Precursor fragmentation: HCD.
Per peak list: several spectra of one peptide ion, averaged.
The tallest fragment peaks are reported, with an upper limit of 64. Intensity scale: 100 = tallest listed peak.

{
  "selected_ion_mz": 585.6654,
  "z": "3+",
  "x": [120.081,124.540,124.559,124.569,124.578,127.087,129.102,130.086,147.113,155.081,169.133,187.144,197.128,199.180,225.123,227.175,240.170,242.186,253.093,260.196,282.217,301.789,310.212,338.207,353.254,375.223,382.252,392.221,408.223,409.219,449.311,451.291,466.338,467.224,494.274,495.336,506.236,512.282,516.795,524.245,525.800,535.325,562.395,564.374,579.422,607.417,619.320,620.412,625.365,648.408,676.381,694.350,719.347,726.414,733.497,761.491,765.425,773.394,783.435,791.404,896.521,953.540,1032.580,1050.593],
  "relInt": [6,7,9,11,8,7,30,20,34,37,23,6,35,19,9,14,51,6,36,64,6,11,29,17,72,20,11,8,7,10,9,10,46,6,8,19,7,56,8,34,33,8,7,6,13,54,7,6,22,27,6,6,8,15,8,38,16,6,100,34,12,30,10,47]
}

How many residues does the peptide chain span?
16 amino acid residues.

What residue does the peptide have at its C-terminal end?
Lysine, K.

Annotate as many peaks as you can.
147.113 → y1+ +K
260.196 → y2+ +L
375.223 → y3+ +D
512.282 → y4+ +H
625.365 → y5+ +I
726.414 → y6+ +T
783.435 → y7+ +G
392.221 → y7++
896.521 → y8+ +I
953.540 → y9+ +G
1050.593 → y10+ +P
525.800 → y10++
129.102 → y1-H2O+
130.086 → y1-NH3+
242.186 → y2-H2O+
494.274 → y4-H2O+
765.425 → y7-H2O+
1032.580 → y10-H2O+
516.795 → y10-H2O++
607.417 → b6-H3PO4+
761.491 → b8-H3PO4+
127.087 → int. PG-CO
155.081 → int. PG
199.180 → int. LL-CO
227.175 → int. LL
253.093 → int. HD
409.219 → int. GTIH
467.224 → int. TIHD

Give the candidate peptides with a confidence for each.
IAT[+79.9663]LLLPGIGTIHDLK [99%]

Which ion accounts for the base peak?
For m/z 783.435, the assignment is y7+: the last 7 residues (GTIHDLK), charge 1+.

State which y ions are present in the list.
y1, y2, y3, y4, y5, y6, y7, y8, y9 and y10.

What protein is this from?
4-hydroxy-2-oxovalerate aldolase (mhpE, P51020), residues 82 to 97.

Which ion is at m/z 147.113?
That peak, m/z 147.113, is y1+: the last residue (K), charge 1+.